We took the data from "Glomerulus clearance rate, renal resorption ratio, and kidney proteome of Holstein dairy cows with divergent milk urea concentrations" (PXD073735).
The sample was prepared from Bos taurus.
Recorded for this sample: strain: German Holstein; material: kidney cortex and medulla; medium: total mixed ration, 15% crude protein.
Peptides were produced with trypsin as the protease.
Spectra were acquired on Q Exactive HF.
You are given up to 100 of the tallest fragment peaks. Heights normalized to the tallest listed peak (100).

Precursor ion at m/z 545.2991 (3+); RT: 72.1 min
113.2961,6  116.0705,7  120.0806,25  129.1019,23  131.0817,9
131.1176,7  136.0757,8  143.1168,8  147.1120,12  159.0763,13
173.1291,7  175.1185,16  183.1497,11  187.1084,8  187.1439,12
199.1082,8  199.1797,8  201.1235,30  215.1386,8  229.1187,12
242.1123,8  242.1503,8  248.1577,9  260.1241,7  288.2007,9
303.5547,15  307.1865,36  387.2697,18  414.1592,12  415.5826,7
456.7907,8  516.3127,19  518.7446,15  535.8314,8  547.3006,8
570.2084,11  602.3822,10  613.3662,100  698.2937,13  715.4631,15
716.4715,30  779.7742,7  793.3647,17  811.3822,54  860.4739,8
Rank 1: [-17.0265]-QAEEEKLPLPELVR
Conf.: firm, 99%
Competing matches: none close
Molecular formula: C73H120N18O24 | Error: +1.9 ppm | Backbone bonds with an ion: 7 of 13 | Neutral mass: 1632.875 Da | Residues whose order the peaks leave open: Q1-E5, P8-L9, L12-V13
Assigned peaks: 175.1185: y1, 307.1865: y5++, 387.2697: y3, 516.3127: y4, 570.2084: b5, 613.3662: y5, 698.2937: b6, 793.3647: b7-H2O, 811.3822: b7